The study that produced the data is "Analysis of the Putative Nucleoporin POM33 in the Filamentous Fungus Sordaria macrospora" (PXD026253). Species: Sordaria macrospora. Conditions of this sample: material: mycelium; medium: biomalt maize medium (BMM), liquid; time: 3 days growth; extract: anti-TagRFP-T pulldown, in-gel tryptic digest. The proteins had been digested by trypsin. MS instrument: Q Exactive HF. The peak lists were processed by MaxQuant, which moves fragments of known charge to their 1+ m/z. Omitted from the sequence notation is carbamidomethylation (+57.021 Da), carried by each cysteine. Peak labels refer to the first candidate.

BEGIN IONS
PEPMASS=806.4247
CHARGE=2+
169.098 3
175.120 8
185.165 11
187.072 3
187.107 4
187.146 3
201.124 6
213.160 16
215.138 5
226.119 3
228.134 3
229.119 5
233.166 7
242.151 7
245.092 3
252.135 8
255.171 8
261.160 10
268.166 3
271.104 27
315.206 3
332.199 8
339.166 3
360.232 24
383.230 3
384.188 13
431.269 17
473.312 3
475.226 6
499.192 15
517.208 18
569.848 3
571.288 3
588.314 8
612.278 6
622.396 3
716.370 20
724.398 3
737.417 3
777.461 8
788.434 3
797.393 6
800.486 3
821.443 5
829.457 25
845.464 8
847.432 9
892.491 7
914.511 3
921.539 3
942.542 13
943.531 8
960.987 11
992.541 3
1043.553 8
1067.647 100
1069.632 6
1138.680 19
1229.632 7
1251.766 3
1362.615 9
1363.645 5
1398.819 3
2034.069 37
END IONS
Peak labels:
914.511: y8+
1043.553: y9+ +E
1229.632: y10+ +W
255.171: b2+ +(fo)-IL
383.230: b3+ +Q
Matches:
1. (fo)-ILQWEADFLAHLK (outside chance, 35%)
2. something unlisted (favoured, 65%)